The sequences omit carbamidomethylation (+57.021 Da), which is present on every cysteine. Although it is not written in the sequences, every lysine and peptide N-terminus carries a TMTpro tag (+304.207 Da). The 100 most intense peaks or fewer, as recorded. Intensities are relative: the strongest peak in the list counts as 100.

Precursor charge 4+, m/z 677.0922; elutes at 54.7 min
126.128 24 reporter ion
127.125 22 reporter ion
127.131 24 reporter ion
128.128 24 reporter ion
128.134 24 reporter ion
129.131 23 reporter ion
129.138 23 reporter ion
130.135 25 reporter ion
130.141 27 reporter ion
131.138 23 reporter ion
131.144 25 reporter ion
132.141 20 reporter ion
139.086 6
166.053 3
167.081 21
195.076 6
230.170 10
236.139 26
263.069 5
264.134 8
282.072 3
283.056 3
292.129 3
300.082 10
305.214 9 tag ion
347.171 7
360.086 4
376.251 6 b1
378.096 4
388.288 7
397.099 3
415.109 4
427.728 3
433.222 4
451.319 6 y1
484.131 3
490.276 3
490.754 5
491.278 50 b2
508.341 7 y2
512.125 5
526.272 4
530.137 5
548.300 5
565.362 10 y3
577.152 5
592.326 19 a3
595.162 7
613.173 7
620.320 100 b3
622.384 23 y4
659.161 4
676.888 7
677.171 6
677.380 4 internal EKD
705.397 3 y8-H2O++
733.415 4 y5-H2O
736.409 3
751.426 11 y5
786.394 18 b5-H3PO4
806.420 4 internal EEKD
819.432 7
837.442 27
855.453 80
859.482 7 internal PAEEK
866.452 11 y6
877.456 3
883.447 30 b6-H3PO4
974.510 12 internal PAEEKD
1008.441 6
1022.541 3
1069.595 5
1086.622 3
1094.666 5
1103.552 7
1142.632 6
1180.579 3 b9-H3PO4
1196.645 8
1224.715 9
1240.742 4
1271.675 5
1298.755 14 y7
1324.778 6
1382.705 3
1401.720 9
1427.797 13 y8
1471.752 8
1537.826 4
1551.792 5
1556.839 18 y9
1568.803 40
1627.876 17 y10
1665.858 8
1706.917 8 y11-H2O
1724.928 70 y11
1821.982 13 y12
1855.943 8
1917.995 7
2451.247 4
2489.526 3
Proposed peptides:
1. ADEPS(ph)PPAEEKDEGGGK | 0.99
Elemental formula: C94[13C]21H185N22[15N]6O43P
Theoretical neutral mass: 2704.3415 Da
Intensity explained: 61%
Cleavages seen: 15 of 16
Taxon: Mus musculus
Precursor neutral mass: 2704.340 Da
Order not fixed by the main ion series: P4-S5

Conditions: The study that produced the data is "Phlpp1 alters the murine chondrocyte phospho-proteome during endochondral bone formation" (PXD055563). The sample is from Mus musculus. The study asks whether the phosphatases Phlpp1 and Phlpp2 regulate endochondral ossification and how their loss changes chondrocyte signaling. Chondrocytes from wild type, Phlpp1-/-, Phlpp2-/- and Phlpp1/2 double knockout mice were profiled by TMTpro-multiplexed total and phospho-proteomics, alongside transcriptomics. Conditions of this sample: material: chondrocytes; extract: phosphopeptide enriched (Fe-NTA); fraction: 09. The proteins had been digested by trypsin. The data come from Orbitrap Fusion Lumos.